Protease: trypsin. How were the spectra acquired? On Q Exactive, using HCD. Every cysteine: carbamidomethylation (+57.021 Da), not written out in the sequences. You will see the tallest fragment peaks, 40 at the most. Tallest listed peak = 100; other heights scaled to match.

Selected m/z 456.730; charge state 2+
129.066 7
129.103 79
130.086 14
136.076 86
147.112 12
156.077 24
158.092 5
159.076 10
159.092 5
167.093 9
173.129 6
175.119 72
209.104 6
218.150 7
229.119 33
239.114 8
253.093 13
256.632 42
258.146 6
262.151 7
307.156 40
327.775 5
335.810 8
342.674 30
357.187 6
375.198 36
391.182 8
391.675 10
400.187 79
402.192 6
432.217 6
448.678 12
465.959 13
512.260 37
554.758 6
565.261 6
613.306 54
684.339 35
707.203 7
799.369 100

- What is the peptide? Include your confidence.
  {"LDATHAER": 0.99}

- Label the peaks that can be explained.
  158.09 = y1-NH3, 175.12 = y1, 209.10 = int. HA, 229.12 = b2, 239.11 = int. TH, 256.63 = y4 2+, 307.16 = y5 2+, 342.67 = y6 2+, 357.19 = y3-H2O, 375.20 = y3, 391.18 = y7-H2O 2+, 391.68 = y7-NH3 2+, 400.19 = y7 2+, 512.26 = y4, 613.31 = y5, 684.34 = y6, 799.37 = y7

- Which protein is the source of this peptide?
  Alpha-crystallin A chain (CRYAA, P02489), residues 150 to 157.

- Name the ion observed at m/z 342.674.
  Assignment for m/z 342.674: y6 2+, i.e. the last 6 residues (ATHAER), charge 2+.